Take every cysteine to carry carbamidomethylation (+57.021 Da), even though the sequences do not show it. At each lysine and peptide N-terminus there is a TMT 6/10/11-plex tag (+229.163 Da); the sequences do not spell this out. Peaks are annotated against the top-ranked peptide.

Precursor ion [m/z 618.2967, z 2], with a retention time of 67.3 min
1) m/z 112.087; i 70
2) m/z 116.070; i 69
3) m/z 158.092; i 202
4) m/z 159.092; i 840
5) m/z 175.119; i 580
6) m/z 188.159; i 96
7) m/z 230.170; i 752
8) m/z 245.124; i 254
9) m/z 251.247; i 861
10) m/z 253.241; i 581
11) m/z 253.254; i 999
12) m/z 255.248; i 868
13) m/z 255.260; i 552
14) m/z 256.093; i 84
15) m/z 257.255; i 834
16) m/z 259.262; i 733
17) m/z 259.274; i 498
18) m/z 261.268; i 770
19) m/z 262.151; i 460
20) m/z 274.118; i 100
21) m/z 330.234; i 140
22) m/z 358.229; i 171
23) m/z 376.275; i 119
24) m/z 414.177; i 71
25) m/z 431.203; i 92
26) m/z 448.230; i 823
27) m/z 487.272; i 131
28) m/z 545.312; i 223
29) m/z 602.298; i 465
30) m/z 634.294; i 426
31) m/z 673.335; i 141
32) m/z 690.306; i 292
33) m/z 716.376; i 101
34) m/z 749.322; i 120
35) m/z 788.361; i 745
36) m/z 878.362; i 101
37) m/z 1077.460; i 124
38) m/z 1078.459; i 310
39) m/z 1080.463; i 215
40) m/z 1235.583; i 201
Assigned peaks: 112.087 = immonium R-NH3 | 158.092 = y1-NH3 | 159.092 = immonium W | 175.119 = y1 | 230.170 = tag ion | 245.124 = y2-NH3 | 262.151 = y2 | 330.234 = a1 | 358.229 = b1 | 431.203 = y3-NH3 | 448.230 = y3 | 487.272 = b2 | 602.298 = b3 | 634.294 = y5 | 673.335 = b4 | 749.322 = y6 | 788.361 = b5 | 878.362 = y7 | 1235.583 = parent
Interpretation: QEDADWSR [almost certain]
Mods: only the fixed ones | Share of listed intensity explained: 44% | Cleavages seen: 7 of 7 | Neutral mass: 1234.579 Da

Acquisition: Sample origin: Mytilus galloprovincialis. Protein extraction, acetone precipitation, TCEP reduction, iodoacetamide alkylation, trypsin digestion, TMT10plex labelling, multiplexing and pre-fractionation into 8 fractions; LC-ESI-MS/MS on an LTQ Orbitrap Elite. Sample conditions: material: oocytes; multiplexed conditions: seawater control, DMSO 1.5 M, ethylene glycol 1.5 M, each cryoprotectant with flash freezing or monitored slow freezing; fraction: 1. The proteins had been digested by trypsin. Tandem mass spectra were obtained on LTQ Orbitrap Elite.